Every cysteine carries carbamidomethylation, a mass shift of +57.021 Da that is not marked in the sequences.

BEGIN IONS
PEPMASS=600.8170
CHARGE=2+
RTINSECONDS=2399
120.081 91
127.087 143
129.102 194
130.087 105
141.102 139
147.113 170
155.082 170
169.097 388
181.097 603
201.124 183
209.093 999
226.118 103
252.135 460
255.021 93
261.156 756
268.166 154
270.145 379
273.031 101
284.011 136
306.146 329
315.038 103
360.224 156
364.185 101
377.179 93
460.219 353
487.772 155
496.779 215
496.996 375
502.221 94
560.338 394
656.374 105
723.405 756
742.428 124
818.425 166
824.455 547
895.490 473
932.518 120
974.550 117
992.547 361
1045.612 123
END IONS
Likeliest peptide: (-17.03)-QPPATYSLVNK (prob. 99%)
PTMs: cyclisation to pyroglutamate on the N-terminus | Share of listed intensity explained: 78% | Bonds covered: 8 of 10 | From protein: SLP adapter and CSK-interacting membrane protein (SCIMP, Q6UWF3) | Organism: Homo sapiens | Measured neutral mass: 1199.619 Da | Order not shown by the fragments: Q1-P2, S7-L8
Annotated peaks: 209.093 is b2; 723.405 is y6; 261.156 is y2; 181.097 is a2; 824.455 is y7; 895.490 is y8; 252.135 is internal-PAT-H2O; 560.338 is y5; 169.097 is internal-PA; 270.145 is internal-PAT; 992.547 is y9; 460.219 is b5-H2O; 306.146 is b3; 496.779 is y9^2; 129.102 is y1-H2O; 201.124 is internal-SL; 147.113 is y1; 360.224 is y3; 487.772 is y9-H2O^2; 141.102 is internal-PA-CO; 130.087 is y1-NH3; 364.185 is internal-YSL; 377.179 is b4

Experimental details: The specimen is from Homo sapiens. Fragmentation by HCD.